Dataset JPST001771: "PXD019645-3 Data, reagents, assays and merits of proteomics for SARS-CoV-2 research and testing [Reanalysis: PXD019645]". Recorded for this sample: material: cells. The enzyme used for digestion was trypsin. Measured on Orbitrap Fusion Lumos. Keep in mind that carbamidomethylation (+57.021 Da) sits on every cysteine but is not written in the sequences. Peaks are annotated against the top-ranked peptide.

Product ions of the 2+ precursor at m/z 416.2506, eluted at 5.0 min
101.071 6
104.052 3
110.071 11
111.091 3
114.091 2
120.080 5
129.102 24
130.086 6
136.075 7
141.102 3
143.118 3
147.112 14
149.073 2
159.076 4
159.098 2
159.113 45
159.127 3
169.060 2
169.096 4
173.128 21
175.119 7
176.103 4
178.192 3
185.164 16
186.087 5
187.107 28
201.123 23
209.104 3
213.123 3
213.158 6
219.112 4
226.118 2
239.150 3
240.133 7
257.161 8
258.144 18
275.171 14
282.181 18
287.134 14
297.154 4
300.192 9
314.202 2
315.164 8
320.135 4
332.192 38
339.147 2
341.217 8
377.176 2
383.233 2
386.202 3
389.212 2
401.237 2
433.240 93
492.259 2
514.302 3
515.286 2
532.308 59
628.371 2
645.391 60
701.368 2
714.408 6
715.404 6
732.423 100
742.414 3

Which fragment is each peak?
147.112,y1 +K
275.171,y2 +Q
332.192,y3 +G
433.240,y4 +T
532.308,y5 +V
645.391,y6 +L
732.423,y7 +S
187.107,b2 +VS
300.192,b3 +L
129.102,y1-H2O
130.086,y1-NH3
257.161,y2-H2O
258.144,y2-NH3
315.164,y3-NH3
514.302,y5-H2O
515.286,y5-NH3
628.371,y6-NH3
714.408,y7-H2O
715.404,y7-NH3
169.096,b2-H2O
282.181,b3-H2O
159.113,a2
159.076,int. TG
173.128,int. SL-CO
185.164,int. LV-CO
186.087,int. GQ
201.123,int. SL
213.158,int. LV
287.134,int. TGQ
386.202,int. VTGQ
401.237,int. SLVT
101.071,immonium Q

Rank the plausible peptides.
  VSLVTGQK (confidence 99%)

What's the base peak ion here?
Peak at m/z 732.423, assigned y7: the last 7 residues (SLVTGQK), charge 1+.

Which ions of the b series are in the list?
b2 and b3.

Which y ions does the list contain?
y1, y2, y3, y4, y5, y6 and y7.